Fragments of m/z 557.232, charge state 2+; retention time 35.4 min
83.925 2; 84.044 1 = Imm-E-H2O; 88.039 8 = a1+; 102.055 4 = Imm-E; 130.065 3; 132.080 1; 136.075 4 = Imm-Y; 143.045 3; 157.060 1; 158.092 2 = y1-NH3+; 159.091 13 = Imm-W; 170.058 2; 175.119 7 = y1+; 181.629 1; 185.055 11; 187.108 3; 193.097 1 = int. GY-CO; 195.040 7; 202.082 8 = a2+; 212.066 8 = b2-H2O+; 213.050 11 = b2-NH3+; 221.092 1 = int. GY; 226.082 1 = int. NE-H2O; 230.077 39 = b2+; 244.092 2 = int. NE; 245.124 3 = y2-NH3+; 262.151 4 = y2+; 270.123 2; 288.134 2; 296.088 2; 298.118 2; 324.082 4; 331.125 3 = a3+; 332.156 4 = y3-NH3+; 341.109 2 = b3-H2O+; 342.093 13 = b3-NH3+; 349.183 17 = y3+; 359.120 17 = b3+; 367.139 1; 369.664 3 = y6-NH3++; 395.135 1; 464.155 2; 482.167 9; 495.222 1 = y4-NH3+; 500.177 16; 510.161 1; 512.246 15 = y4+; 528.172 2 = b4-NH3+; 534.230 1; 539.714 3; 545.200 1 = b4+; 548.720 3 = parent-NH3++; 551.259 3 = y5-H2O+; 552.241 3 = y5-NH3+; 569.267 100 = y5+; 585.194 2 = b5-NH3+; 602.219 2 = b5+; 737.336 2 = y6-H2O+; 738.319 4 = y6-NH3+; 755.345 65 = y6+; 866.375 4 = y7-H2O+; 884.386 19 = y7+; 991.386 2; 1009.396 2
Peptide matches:
* DNEWGYSSR - very strong, 99%
Modifications: none | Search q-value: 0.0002 | Termini: one end was not made by the enzyme | Stretches of unproven order: D1-N2

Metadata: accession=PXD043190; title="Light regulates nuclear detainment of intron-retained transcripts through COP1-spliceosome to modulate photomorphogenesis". The sample is from Arabidopsis thaliana. Recorded for this sample: genotype: DCS2 overexpression (YFP tag); treatment: immunoprecipitation bait DCS2 (YFP tag). The peptides come from proteins digested with trypsin. Measured on Orbitrap Fusion (HCD).